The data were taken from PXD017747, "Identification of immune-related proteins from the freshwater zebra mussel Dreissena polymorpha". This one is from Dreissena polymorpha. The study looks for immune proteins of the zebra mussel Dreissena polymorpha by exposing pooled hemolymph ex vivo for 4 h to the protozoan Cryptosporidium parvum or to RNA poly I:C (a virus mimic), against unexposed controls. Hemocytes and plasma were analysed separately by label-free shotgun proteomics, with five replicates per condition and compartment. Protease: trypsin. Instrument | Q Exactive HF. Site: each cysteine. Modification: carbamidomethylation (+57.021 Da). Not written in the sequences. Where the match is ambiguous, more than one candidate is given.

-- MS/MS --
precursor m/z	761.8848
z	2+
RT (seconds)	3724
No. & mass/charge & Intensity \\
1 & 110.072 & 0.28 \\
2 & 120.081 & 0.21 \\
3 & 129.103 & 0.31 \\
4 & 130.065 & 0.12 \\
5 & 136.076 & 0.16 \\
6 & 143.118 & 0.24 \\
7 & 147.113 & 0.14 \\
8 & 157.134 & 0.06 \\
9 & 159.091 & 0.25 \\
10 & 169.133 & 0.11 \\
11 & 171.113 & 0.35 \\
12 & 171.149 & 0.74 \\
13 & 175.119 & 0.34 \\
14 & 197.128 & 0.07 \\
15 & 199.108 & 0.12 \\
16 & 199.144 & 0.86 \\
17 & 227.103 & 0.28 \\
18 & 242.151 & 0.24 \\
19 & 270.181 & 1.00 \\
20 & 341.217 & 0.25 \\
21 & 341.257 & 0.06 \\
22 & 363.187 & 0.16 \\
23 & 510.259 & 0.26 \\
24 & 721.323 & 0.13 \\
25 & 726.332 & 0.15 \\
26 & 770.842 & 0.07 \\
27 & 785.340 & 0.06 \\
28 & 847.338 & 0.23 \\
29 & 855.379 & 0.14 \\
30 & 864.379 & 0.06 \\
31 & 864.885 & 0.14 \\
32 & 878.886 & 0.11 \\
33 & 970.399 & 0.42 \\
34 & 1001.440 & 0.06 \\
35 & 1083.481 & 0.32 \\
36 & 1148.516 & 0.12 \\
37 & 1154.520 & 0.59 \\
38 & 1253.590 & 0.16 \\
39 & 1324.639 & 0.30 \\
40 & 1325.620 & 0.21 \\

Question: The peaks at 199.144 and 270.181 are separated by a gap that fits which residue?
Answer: They sit 71.037 apart, and that matches alanine (A) (residue mass 71.037).

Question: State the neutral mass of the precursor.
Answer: First m/z − 1.00728, then × 2: 1521.755 Da.

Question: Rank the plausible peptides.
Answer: VVAVAIDESEFSEK, 99%

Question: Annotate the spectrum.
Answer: 147.11 y1 +K | 363.19 y3 +SE | 510.26 y4 +F | 726.33 y6 +SE | 855.38 y7 +E | 970.40 y8 +D | 1083.48 y9 +I | 1154.52 y10 +A | 1253.59 y11 +V | 199.14 b2 +VV | 270.18 b3 +A | 129.10 y1-H2O | 171.15 a2 | 143.12 VA-CO internal | 171.11 VA internal | 242.15 AVA internal | 341.22 VAVA internal | 120.08 F immonium

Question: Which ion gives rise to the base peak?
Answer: What appears at m/z 270.181 is b3, namely the first 3 residues (VVA), charge 1+.

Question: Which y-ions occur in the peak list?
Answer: y1, y3, y4, y6, y7, y8, y9, y10 and y11.

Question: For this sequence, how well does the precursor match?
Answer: Taking 761.8854 as the calculated m/z, the error equals -0.8 ppm.

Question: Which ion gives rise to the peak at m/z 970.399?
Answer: m/z 970.399 is due to y8, that is, the last 8 residues (DESEFSEK), charge 1+.